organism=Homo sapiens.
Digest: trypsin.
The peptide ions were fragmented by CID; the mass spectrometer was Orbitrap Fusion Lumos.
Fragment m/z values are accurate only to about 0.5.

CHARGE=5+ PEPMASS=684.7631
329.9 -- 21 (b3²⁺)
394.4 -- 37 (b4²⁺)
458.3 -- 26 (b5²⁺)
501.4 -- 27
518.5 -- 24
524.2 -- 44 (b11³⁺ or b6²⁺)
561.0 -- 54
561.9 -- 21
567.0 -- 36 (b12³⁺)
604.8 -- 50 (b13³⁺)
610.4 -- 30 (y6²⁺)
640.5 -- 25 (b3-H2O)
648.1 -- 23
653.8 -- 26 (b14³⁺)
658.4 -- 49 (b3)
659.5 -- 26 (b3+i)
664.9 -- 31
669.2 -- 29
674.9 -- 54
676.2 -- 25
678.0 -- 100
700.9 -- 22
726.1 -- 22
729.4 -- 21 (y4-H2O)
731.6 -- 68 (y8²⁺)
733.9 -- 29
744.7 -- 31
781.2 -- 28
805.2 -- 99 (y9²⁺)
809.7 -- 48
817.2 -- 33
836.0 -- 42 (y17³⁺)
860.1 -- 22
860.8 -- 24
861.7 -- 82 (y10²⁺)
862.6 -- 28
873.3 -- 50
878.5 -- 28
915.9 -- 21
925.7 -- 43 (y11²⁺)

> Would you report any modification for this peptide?
Yes. To report: a TMT 6/10/11-plex tag on the N-terminus, a TMT 6/10/11-plex tag on K17 and a TMT 6/10/11-plex tag on K22.

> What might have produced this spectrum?
(tmt)-YQHEQMNATHTQLFLEK(tmt)DEEIK(tmt)
How sure: 99%
Runners-up: none

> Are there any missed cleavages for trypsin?
1, C-terminal to K17.

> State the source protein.
Thyroid receptor-interacting protein 11 (TRIP11, Q15643), residues 945 to 966.

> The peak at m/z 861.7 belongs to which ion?
The ion at m/z 861.7 is y10²⁺, corresponding to the last 10 residues (LFLEKDEEIK), charge 2+.

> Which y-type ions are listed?
y6, y8, y9, y10, y11 and y17.